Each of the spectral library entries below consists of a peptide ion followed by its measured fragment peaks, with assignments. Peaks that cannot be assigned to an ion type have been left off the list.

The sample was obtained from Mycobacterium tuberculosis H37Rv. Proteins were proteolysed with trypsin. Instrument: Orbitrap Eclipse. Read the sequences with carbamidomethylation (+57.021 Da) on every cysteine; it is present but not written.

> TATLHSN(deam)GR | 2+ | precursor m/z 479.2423
<785.386, 69> y7
<571.262, 97> y5
<434.201, 100> y4
<232.142, 60> y2
<145.098, 53> a2
Assignment confidence: 0.98

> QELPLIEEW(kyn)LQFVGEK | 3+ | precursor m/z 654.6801
<1268.615, 21> y10
<1139.573, 23> y9
<1010.535, 28> y8
<823.461, 27> b7
<820.459, 100> y7
<707.374, 88> y6
<694.413, 40> b6
<690.350, 69> y6-NH3
<689.367, 24> y6-H2O
<676.406, 17> b6-H2O
<581.331, 79> b5
<579.315, 90> y5
<563.322, 47> b5-H2O
<553.334, 17> a5
<468.243, 22> b4
<453.273, 31> internal ELPL
<451.220, 22> b4-NH3
<450.237, 14> b4-H2O
<432.246, 57> y4
<371.194, 67> b3
<353.183, 34> b3-H2O
<333.178, 79> y3
<324.229, 30> internal LPL
<259.093, 16> internal EE
<258.109, 53> b2
<243.135, 18> internal EL
<242.150, 19> internal LQ
<241.082, 36> b2-NH3
<240.098, 22> b2-H2O
<211.144, 44> internal LP
<183.149, 40> internal LP-CO
<147.113, 27> y1
<130.086, 12> y1-NH3
<129.102, 18> y1-H2O
<120.081, 19> imm F
Assignment confidence: 0.90

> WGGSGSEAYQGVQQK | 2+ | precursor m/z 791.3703
<1395.649, 53> y14
<1338.635, 28> y13
<1281.606, 24> y12
<1194.577, 55> y11
<1137.553, 36> y10
<1050.522, 51> y9
<1033.494, 9> y9-NH3
<1032.514, 11> y9-H2O
<1023.419, 7> b10
<921.480, 90> y8
<904.454, 9> y8-NH3
<895.362, 9> b9
<850.444, 94> y7
<833.417, 7> y7-NH3
<782.864, 11> prec-NH3++
<687.382, 50> y6
<670.353, 37> y6-NH3
<559.321, 100> y5
<502.299, 14> y4
<413.216, 7> internal QGVQ
<403.231, 37> y3
<388.163, 7> b4
<386.206, 44> y3-NH3
<385.220, 41> y3-H2O
<301.130, 26> b3
<285.155, 11> internal QGV
<275.172, 22> y2
<258.146, 22> y2-NH3
<257.162, 12> y2-H2O
<257.127, 8> internal QQ
<244.108, 20> b2
<159.092, 91> imm W
<147.113, 11> y1
<130.086, 8> y1-NH3
<129.102, 11> y1-H2O
Assignment confidence: 0.99